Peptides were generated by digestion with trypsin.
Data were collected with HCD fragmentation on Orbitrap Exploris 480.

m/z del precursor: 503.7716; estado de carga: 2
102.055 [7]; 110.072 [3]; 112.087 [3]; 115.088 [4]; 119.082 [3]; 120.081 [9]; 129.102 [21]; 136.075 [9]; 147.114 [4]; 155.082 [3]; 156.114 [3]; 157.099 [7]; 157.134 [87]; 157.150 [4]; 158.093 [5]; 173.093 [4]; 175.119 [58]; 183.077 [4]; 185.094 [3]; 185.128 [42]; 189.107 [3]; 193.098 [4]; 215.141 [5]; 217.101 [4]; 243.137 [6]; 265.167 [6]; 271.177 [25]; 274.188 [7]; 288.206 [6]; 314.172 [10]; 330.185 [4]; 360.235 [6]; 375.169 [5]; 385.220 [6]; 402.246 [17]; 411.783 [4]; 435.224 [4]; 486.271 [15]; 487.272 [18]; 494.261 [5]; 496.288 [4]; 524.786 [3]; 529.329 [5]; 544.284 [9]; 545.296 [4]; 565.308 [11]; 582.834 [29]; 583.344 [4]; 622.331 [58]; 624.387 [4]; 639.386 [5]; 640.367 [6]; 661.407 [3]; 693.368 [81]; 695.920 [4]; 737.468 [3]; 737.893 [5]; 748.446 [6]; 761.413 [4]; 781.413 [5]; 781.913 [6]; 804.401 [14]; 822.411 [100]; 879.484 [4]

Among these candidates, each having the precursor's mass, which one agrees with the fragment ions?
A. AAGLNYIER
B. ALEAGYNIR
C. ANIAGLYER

Candidate B.

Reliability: 99%
Fragment matches: 102.055: Imm-E, 112.087: Imm-R-NH3, 136.075: Imm-Y, 157.134: a2, 158.093: y1-NH3, 175.119: y1, 185.128: b2, 271.177: y2-NH3, 288.206: y2, 314.172: b3, 385.220: y3-NH3, 402.246: y3, 565.308: y4, 622.331: y5, 693.368: y6, 804.401: y7-H2O, 822.411: y7